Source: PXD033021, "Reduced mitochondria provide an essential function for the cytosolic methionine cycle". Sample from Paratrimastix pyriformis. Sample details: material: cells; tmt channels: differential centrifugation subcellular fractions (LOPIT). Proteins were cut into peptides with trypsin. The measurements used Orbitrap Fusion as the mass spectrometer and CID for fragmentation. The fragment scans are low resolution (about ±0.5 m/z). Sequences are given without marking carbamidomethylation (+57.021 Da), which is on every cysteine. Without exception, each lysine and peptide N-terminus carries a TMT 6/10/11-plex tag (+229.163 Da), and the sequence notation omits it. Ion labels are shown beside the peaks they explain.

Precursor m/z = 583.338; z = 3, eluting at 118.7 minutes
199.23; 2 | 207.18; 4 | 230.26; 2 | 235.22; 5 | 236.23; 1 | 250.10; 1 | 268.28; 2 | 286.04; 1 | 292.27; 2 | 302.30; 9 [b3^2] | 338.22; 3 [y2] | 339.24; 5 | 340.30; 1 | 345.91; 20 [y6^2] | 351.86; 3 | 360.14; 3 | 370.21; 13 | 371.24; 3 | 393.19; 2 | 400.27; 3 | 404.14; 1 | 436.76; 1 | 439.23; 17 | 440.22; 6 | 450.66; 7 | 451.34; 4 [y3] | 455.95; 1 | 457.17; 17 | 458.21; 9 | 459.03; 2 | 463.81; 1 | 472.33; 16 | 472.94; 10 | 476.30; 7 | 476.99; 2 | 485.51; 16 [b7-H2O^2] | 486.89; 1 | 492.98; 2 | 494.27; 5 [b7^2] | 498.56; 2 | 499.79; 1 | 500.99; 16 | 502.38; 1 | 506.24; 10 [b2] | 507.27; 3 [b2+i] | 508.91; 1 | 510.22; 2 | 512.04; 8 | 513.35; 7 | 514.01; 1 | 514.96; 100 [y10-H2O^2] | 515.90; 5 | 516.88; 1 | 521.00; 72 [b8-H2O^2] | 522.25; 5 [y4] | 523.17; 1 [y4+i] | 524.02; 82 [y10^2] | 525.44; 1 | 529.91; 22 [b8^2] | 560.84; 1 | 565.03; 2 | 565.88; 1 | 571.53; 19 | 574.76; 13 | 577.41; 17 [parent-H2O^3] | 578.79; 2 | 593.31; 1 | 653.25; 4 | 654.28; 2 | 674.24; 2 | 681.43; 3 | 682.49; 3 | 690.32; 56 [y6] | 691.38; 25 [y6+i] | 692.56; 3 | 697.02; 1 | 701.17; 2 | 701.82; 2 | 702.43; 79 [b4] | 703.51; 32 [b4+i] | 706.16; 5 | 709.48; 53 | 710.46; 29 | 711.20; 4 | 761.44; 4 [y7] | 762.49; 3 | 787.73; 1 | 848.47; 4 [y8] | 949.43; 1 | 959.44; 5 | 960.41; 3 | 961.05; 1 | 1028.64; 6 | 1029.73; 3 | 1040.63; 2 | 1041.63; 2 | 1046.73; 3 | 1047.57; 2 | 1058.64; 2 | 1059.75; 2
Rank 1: YLPVPTSAPAALYR
Conf.: confident
PTMs: only the fixed ones
Intensity explained: 60%
Bond coverage: 9 of 13
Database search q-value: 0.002